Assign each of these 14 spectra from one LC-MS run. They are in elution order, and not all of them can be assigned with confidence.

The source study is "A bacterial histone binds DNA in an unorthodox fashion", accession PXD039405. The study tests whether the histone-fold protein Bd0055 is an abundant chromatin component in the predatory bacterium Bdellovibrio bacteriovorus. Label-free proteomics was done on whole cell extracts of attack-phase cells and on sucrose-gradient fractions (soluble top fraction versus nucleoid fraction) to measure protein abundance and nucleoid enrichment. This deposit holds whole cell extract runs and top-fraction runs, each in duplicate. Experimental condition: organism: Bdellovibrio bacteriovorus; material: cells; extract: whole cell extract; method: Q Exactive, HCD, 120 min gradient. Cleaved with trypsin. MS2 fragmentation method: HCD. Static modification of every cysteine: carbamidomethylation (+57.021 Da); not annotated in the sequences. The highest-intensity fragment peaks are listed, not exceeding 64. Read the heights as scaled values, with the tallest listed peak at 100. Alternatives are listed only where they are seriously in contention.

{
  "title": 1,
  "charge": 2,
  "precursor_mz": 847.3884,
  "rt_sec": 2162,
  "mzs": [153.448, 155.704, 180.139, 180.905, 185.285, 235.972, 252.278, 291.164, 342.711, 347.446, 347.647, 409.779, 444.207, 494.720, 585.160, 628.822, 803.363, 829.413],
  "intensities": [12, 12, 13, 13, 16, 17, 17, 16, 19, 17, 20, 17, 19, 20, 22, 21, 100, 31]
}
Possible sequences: no reliable match

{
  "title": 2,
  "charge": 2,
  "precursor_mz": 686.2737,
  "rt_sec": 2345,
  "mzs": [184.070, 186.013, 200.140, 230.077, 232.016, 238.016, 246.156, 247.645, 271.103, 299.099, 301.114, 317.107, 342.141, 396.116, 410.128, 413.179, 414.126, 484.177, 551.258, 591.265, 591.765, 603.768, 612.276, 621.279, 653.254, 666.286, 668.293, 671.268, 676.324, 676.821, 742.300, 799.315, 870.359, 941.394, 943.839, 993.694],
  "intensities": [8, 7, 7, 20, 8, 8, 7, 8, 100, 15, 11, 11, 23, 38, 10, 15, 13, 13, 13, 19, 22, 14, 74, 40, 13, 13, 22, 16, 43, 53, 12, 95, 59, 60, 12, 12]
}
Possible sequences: none found

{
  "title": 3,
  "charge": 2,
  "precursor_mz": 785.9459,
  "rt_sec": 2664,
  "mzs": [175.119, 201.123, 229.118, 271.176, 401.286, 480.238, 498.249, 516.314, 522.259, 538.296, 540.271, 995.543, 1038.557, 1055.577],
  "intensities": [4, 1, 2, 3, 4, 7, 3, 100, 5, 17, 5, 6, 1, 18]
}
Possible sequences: no reliable match

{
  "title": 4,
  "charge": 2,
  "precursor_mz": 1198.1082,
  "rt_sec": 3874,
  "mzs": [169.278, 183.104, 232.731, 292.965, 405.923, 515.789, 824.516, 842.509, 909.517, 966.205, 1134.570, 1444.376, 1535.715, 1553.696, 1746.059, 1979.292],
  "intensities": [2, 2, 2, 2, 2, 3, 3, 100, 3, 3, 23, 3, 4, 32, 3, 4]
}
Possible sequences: unidentified

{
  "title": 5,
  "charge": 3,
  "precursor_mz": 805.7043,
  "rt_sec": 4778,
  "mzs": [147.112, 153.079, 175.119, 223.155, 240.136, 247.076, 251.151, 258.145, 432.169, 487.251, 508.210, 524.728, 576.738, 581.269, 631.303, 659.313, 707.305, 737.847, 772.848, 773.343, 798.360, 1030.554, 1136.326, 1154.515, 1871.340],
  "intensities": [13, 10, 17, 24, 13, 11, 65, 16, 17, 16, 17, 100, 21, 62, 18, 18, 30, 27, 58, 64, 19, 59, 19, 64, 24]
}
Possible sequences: none found

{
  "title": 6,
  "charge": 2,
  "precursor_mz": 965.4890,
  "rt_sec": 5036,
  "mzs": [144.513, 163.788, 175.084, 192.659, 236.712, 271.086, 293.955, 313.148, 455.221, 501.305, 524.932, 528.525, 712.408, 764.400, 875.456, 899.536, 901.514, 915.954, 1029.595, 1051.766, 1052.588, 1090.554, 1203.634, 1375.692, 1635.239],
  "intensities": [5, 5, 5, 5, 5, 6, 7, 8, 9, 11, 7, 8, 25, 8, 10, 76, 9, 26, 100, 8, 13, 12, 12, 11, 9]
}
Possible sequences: unknown

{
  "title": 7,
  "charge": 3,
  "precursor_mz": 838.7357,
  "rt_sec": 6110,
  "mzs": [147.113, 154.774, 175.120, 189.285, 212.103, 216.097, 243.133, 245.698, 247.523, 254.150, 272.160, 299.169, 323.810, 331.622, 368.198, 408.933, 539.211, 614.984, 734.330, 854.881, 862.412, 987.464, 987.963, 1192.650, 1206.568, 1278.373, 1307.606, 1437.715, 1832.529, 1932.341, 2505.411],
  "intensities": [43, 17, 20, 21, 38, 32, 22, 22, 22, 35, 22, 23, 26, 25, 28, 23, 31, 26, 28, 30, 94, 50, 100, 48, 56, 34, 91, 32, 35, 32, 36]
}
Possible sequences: unknown

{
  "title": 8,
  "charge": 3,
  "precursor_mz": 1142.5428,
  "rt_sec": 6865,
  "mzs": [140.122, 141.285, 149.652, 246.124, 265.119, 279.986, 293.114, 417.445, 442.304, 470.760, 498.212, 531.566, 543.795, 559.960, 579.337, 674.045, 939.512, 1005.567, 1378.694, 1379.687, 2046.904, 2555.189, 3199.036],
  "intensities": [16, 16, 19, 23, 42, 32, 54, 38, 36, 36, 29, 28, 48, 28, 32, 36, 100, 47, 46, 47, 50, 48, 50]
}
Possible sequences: none found

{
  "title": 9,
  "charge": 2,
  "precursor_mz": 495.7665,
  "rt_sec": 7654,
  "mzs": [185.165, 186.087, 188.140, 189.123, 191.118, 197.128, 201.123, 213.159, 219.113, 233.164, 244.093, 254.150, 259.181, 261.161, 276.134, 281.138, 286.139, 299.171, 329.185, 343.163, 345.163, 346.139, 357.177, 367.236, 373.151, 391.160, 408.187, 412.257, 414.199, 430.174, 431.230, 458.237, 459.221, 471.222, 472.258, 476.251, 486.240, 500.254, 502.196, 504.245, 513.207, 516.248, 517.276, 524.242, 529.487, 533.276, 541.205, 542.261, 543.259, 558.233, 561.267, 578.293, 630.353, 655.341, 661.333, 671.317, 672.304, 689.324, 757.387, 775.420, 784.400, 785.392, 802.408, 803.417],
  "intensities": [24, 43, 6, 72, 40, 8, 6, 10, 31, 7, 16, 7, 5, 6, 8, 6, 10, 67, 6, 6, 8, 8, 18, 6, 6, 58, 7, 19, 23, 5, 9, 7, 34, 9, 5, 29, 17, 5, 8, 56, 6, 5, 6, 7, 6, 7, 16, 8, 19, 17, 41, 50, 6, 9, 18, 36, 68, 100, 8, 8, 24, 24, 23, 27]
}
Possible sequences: none found

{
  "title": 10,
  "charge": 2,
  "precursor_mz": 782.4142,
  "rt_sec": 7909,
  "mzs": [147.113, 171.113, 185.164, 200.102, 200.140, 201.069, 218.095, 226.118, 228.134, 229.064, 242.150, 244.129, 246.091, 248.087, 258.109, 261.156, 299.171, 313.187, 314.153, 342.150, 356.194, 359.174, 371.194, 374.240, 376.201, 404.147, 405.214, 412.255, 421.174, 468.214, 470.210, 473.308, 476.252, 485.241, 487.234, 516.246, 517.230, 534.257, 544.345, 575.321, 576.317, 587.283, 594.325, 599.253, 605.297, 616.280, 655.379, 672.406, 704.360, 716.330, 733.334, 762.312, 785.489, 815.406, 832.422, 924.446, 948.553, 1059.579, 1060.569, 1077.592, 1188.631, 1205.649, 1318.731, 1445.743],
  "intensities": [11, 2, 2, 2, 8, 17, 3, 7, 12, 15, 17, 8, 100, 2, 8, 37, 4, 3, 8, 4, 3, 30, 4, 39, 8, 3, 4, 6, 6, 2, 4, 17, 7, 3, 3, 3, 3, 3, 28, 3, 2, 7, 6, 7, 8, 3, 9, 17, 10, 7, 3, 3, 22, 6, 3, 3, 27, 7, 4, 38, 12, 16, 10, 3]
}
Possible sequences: none found

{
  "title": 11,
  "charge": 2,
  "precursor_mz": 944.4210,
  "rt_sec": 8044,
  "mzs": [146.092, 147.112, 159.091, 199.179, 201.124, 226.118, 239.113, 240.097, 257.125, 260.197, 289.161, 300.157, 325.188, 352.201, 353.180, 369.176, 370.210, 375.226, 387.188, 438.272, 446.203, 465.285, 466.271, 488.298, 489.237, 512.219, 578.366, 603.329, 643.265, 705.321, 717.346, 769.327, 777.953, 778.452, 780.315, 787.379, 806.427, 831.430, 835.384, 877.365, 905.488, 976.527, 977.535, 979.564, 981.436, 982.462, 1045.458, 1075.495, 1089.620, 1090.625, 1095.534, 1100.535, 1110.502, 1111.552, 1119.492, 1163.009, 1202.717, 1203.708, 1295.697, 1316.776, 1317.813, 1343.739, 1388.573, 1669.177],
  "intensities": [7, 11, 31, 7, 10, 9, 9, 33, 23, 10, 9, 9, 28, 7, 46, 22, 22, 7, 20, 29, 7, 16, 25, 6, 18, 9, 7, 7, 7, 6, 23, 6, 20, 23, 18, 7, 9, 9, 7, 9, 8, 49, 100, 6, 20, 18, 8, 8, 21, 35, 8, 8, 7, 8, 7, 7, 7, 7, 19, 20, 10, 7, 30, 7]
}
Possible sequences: no peptide assigned

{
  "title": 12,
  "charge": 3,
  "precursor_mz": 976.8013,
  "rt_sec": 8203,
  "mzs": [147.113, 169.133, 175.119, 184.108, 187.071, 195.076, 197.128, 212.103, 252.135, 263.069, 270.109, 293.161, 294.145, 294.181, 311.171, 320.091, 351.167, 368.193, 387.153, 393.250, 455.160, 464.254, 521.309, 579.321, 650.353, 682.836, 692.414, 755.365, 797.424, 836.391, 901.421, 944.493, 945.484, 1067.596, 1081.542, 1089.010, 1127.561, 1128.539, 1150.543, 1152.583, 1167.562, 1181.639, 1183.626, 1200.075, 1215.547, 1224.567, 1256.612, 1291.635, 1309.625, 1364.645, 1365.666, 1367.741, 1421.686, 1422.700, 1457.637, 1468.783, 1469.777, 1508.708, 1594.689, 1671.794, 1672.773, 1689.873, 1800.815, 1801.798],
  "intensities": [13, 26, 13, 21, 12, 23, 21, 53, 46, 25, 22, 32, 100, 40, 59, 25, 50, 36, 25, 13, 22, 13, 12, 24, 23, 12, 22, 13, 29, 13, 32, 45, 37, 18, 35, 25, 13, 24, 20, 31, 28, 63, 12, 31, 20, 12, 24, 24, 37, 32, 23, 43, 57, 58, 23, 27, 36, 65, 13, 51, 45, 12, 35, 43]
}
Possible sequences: unidentified

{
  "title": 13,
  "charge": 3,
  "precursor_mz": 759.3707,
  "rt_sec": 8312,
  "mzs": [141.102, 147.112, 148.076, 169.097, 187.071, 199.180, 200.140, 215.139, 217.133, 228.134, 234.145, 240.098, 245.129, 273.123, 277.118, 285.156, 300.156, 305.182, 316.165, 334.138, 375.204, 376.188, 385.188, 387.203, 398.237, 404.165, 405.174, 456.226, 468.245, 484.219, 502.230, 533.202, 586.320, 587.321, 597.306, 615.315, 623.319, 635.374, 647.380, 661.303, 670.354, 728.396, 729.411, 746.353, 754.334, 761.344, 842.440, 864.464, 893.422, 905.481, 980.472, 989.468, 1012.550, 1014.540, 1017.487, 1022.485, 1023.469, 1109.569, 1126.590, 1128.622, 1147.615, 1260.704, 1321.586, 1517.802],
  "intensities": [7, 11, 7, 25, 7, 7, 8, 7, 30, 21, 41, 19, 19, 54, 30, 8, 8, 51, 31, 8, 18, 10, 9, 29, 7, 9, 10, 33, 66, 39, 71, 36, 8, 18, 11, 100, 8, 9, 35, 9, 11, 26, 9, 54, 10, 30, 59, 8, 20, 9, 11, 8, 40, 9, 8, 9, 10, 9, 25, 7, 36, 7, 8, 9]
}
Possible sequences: not identified

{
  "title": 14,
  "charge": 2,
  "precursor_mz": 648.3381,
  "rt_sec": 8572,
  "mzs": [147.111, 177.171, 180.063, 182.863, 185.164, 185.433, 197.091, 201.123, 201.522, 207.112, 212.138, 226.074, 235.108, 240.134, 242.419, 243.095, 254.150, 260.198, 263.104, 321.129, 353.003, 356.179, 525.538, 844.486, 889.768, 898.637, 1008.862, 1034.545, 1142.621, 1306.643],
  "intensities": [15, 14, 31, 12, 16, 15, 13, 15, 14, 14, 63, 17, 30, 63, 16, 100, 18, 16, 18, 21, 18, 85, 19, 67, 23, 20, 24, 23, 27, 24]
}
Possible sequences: not identified